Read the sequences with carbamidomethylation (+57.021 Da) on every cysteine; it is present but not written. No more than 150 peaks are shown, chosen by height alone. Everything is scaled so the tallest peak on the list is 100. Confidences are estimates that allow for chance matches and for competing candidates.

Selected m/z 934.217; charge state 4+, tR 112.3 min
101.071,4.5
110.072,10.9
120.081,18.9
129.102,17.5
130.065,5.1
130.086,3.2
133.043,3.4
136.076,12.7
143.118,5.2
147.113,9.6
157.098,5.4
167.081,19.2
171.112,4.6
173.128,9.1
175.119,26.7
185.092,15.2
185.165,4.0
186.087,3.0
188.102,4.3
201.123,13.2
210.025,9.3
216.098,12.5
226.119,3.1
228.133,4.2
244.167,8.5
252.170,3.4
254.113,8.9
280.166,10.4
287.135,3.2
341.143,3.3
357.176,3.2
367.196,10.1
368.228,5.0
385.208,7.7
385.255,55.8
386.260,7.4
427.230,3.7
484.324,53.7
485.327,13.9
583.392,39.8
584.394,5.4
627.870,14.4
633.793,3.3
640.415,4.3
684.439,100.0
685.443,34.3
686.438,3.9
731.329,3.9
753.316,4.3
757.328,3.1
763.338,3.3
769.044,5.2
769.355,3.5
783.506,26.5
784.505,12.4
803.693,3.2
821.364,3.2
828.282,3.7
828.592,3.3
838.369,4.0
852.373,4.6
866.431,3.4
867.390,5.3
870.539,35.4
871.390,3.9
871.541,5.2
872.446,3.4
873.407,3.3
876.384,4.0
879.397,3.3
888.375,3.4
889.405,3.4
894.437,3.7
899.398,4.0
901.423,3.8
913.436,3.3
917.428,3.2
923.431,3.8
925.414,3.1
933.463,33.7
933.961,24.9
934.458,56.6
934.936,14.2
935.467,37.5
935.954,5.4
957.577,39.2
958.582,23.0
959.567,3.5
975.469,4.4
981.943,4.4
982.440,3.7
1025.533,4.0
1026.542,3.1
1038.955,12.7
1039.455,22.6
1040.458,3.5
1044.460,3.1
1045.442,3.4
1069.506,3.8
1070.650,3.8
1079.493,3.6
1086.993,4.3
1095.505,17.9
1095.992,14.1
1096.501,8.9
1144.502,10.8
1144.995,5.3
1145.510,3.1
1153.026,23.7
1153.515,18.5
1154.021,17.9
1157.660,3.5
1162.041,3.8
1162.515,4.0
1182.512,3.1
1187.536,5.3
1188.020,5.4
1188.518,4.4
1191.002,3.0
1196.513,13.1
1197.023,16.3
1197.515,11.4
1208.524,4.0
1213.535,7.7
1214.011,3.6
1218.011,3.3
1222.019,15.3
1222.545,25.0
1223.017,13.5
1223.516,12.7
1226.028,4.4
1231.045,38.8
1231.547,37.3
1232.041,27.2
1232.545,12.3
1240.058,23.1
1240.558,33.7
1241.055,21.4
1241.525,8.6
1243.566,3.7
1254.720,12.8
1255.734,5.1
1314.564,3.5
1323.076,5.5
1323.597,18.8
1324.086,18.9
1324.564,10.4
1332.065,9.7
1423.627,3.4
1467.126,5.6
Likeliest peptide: NTAAEEHVAQGDATLEHSTNLDSSPSLSSVTVVPLR isolated at M+1
Confidence: high
Close rivals: none
Formula: C156H254N46O60
Protein: Biorientation of chromosomes in cell division protein 1-like 1 (BOD1L1, Q8NFC6)
Location: 1258-1293
Identified fragments:
- 101.071: imm Q
- 110.072: imm H
- 143.118: int VA-CO
- 157.098: int SP-CO
- 167.081: int SP-H2O
- 171.112: int VA
- 173.128: int SL-CO
- 175.119: y1
- 185.092: int SP
- 186.087: int QG
- 188.102: a2
- 201.123: int SL
- 216.098: b2
- 228.133: int NL
- 287.135: b3
- 341.143: b4-NH3
- 368.228: y3-NH3
- 385.208: int SPSL
- 385.255: y3
- 386.260: y3 iso1
- 484.324: y4
- 485.327: y4 iso1
- 583.392: y5
- 584.394: y5 iso1
- 627.870: y12++
- 684.439: y6
- 685.443: y6 iso1
- 753.316: b7
- 783.506: y7
- 784.505: y7 iso1
- 852.373: b8
- 870.539: y8
- 871.541: y8 iso1
- 879.397: b17-NH3++
- 923.431: b9
- 933.961: prec++++
- 957.577: y9
- 958.582: y9 iso1
- 981.943: b19++
- 982.440: b19++ iso1
- 1038.955: b20++
- 1039.455: b20++ iso1
- 1070.650: y10
- 1086.993: b21-NH3++
- 1095.505: b21++
- 1144.502: b22-NH3++
- 1144.995: b22-NH3++ iso1
- 1153.026: b22++
- 1187.536: b23-H2O++
- 1188.020: b23-NH3++
- 1188.518: b23-NH3++ iso1
- 1231.045: b24-H2O++
- 1231.547: b24-H2O++ iso1
- 1232.041: b24-H2O++ iso2
- 1232.545: b24-H2O++ iso3
- 1240.058: b24++
- 1240.558: b24++ iso1
- 1241.055: b24++ iso2
- 1323.076: b26-H2O++
- 1423.627: b28-NH3++

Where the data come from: The sample was taken from Homo sapiens. Recorded for this sample: strain: primary erythroid progenitor (CFU-E) cells; material: whole cell lysate; clinical group: healthy donor; treatment: unstimulated, growth factor deprived; method: label-free LC-MS/MS, Q Exactive. Digestion protease: trypsin. The data were collected using HCD fragmentation.